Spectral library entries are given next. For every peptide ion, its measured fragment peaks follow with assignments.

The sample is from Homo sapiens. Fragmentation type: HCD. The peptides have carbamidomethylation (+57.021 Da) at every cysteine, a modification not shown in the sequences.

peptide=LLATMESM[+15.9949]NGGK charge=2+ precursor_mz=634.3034
m=104.0530 i=8 imm M
m=110.0713 i=11
m=120.0808 i=13
m=129.1021 i=54 y1-H2O
m=147.1126 i=23 y1
m=157.0965 i=11
m=173.0916 i=9 AT internal
m=175.1190 i=21
m=193.0968 i=21
m=199.1800 i=100 a2
m=213.1599 i=12
m=227.1749 i=74 b2
m=230.1129 i=15
m=242.1493 i=13
m=243.1330 i=10
m=244.1650 i=28
m=246.1810 i=9
m=261.1557 i=12 y3
m=264.1337 i=34
m=279.1335 i=9
m=292.1286 i=56
m=298.2133 i=9 b3
m=310.1764 i=12
m=326.2431 i=8
m=343.1974 i=14
m=375.2003 i=10 y4
m=390.2016 i=14
m=405.2137 i=9
m=407.2278 i=8
m=423.2613 i=9
m=545.2670 i=10 y6-CH4SO
m=609.2660 i=20 y6
m=674.3069 i=10 y7-CH4SO
m=738.3069 i=24 y7
m=805.3532 i=11 y8-CH4SO
m=869.3491 i=19 y8
m=906.3949 i=13 y9-CH4SO
m=970.3941 i=14 y9
m=977.4326 i=28 y10-CH4SO
m=1041.4281 i=25 y10
Reliability: 0.99

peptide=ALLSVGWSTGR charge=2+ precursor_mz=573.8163
m=102.0551 i=10
m=110.0712 i=13
m=120.0807 i=77
m=129.1021 i=59
m=130.0860 i=16
m=136.0754 i=18
m=141.1020 i=27
m=143.0811 i=18
m=147.1125 i=28
m=149.0233 i=12
m=157.1333 i=77 a2
m=159.0913 i=16 imm W
m=169.0967 i=16
m=173.1282 i=10 LS-CO internal
m=175.1187 i=29 y1
m=185.1281 i=78 b2
m=191.0843 i=10
m=199.1796 i=10
m=201.1229 i=26 LS internal
m=214.1182 i=14
m=231.1127 i=13
m=240.1334 i=9
m=244.1645 i=13
m=249.1229 i=34
m=258.1436 i=9
m=260.1960 i=12
m=279.1332 i=27
m=357.2496 i=12
m=367.2337 i=16 b4-H2O
m=420.2202 i=20 y4
m=539.2564 i=10
m=606.2996 i=22 y5
m=610.2931 i=21
m=663.3195 i=100 y6
m=703.4349 i=12
m=723.3791 i=10
m=762.3889 i=34 y7
m=849.4187 i=78 y8
m=870.4517 i=9
m=962.5023 i=36 y9
Reliability: 0.99

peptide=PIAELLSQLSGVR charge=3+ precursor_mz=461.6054
m=167.0556 i=4
m=175.1187 i=14 y1
m=183.1490 i=18 a2
m=198.0873 i=3 SQ-H2O internal
m=211.1440 i=12 b2
m=216.0977 i=15 SQ internal
m=282.1808 i=11 b3
m=314.1711 i=12 IAE internal
m=319.1995 i=5
m=321.1903 i=7 y6-H2O(2+)
m=331.2083 i=20 y3
m=341.0165 i=5
m=353.7096 i=5
m=359.0278 i=47
m=362.2229 i=5
m=362.7163 i=6
m=365.2049 i=4
m=383.2314 i=4 a4
m=393.2109 i=4 b4-H2O
m=401.2143 i=4 y4-NH3
m=411.2230 i=35 b4
m=418.2402 i=100 y4
m=427.2534 i=5 IAEL internal
m=429.0883 i=36
m=445.1196 i=7
m=496.3148 i=12 a5
m=513.3149 i=3 y5-H2O
m=524.3079 i=56 b5
m=531.3245 i=74 y5
m=608.3027 i=3
m=609.3975 i=4 a6
m=637.3913 i=17 b6
m=642.3557 i=15 y6-NH3
m=659.3831 i=21 y6
m=706.4102 i=5 b7-H2O
m=724.4268 i=4 b7
m=729.3889 i=13 y7-NH3
m=746.4139 i=26 y7
m=834.4673 i=3 b8-H2O
m=852.4814 i=4 b8
Reliability: 0.99